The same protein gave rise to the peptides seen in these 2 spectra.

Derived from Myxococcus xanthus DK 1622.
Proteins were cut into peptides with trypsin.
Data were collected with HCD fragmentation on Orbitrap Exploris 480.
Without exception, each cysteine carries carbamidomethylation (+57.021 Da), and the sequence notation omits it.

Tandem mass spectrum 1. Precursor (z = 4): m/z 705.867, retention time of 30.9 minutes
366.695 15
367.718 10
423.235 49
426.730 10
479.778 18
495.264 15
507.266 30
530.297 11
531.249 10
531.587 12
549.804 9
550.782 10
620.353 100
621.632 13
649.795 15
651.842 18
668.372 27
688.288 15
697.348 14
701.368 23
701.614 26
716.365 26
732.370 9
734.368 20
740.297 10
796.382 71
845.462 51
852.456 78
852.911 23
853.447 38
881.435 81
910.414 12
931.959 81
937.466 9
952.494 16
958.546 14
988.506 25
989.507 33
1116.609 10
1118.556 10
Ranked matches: {"LANHAIPQLTGLCEALEHPSPPGLER": "99%"}
What each peak is: 423.235 b(8)^2+; 426.730 y(8)^2+; 479.778 b(9)^2+; 495.264 y(9)^2+; 507.266 b(5); 530.297 b(10)^2+; 531.249 y(14)^3+; 531.587 y(14)^3+ iso1; 549.804 b(11)-H2O^2+; 550.782 y(10)-H2O^2+; 620.353 b(6); 621.632 y(17)^3+; 651.842 y(12)^2+; 668.372 y(6); 701.368 prec-H2O^4+; 701.614 prec-NH3^4+; 716.365 y(13)^2+; 734.368 y(20)^3+; 796.382 y(14)^2+; 845.462 b(8); 852.456 y(8); 852.911 y(15)^2+; 881.435 y(16)^2+; 931.959 y(17)^2+; 958.546 b(9); 988.506 y(18)^2+; 989.507 y(9); 1116.609 b(11); 1118.556 y(10)

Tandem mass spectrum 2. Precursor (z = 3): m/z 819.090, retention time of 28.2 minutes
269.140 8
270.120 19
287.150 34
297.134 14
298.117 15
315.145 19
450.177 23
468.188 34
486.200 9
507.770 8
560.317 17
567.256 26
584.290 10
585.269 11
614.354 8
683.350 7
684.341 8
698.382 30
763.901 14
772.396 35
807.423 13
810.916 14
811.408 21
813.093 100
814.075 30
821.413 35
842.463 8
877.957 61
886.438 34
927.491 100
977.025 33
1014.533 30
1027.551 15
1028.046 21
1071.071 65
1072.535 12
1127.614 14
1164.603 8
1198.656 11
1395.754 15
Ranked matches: {"QWSTVVLDEAQAIKNPDSQVAR": "99%"}
What each peak is: 287.150 a(2); 297.134 b(2)-H2O; 298.117 b(2)-NH3; 315.145 b(2); 486.200 b(4)-NH3; 507.770 y(9)^2+; 560.317 y(5); 585.269 b(5)-NH3; 683.350 b(6)-H2O; 684.341 b(6)-NH3; 763.901 y(14)^2+; 772.396 y(7); 813.093 prec-H2O^3+; 821.413 y(15)^2+; 877.957 y(16)^2+; 886.438 y(8); 927.491 y(17)^2+; 977.025 y(18)^2+; 1014.533 y(9); 1027.551 y(19)^2+; 1028.046 y(19)^2+ iso1; 1071.071 y(20)^2+; 1127.614 y(10); 1198.656 y(11)

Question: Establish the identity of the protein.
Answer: SNF2/helicase domain protein (MXAN_2258, Q1DA44).

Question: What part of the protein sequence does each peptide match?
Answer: LANHAIPQLTGLCEALEHPSPPGLER (516-541), QWSTVVLDEAQAIKNPDSQVAR (668-689).

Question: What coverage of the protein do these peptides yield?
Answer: Sequence coverage: 48/1006 residues, 5%.